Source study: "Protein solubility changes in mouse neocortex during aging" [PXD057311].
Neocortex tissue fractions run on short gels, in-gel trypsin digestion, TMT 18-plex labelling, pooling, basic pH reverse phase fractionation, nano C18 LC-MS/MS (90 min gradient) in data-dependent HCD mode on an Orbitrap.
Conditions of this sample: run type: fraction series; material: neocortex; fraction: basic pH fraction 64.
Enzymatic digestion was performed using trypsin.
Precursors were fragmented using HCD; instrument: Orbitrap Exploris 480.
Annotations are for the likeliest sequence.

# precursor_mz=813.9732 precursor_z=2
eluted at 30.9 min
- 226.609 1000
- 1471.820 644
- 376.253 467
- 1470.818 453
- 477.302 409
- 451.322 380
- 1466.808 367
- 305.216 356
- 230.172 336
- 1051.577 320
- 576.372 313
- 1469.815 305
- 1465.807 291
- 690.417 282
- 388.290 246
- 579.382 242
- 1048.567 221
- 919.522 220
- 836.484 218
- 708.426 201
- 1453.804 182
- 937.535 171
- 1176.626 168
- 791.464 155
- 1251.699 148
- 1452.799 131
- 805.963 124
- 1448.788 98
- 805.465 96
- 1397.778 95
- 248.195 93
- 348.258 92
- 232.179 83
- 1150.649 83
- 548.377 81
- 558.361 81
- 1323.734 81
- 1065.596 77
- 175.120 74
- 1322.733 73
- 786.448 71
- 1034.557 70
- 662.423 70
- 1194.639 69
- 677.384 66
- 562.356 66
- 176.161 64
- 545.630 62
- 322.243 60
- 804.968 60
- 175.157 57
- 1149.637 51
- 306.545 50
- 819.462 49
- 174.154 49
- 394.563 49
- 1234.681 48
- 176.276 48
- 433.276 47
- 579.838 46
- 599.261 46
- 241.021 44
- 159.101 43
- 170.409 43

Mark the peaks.
451.322 [y(1) +K(tmtpro)]; 579.382 [y(2) +Q]; 708.426 [y(3) +E]; 836.484 [y(4) +Q]; 937.535 [y(5) +T]; 1051.577 [y(6) +N]; 1150.649 [y(7) +V]; 1251.699 [y(8) +T]; 376.253 [b(1) +(tmtpro)-A]; 477.302 [b(2) +T]; 576.372 [b(3) +V]; 690.417 [b(4) +N]; 791.464 [b(5) +T]; 919.522 [b(6) +Q]; 1048.567 [b(7) +E]; 1176.626 [b(8) +Q]; 562.356 [y(2)-17]; 819.462 [y(4)-17]; 1034.557 [y(6)-17]; 558.361 [b(3)-18]; 348.258 [a(1)]; 548.377 [a(3)]; 662.423 [a(4)]; 804.968 [precursor-18^2+]; 805.465 [precursor-17^2+]; 305.216 [cleaved tag]; 805.963 [precursor-17^2+ M+1]

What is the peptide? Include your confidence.
1) (tmtpro)-ATVNTQEQK(tmtpro) (prob. 99%)

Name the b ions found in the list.
b1, b2, b3, b4, b5, b6, b7 and b8.

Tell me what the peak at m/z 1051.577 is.
At m/z 1051.577: y(6), corresponding to the last 6 residues (NTQEQK), charge 1+.

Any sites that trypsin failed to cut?
Zero missed sites.